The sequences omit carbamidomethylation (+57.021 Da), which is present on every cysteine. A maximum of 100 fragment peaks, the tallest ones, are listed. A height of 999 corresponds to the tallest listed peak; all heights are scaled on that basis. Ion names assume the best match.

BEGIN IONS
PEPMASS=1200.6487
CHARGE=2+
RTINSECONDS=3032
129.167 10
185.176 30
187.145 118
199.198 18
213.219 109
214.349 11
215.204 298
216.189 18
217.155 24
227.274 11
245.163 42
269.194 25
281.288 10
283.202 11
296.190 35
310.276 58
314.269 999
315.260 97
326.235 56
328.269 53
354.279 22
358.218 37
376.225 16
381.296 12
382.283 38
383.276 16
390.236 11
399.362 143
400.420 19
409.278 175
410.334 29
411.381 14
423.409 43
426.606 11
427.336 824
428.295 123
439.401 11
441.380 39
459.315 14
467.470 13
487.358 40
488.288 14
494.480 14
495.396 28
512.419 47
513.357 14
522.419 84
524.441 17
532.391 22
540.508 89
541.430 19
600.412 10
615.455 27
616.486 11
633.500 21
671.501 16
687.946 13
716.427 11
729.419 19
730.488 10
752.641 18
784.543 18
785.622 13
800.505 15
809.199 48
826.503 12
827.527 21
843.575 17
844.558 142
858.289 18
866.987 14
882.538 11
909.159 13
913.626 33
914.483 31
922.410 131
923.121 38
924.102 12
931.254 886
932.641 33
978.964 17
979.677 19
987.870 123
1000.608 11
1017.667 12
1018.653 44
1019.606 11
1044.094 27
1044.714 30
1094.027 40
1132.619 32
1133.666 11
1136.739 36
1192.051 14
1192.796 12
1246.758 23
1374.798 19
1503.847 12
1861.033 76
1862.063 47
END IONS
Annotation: y3 +TQK 376.225, y8-NH3 914.483, b4-H2O 409.278, a2 187.145
Putative peptide: TIVLIPFLEQNNSSPNTRTQK
Confidence: 60%
Precursor neutral mass: 2399.283 Da

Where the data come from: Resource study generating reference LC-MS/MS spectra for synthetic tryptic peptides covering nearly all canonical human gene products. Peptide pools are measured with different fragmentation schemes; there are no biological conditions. Sample conditions: run type: standard. Precursors were fragmented using HCD. These are synthetic peptides, not a digest.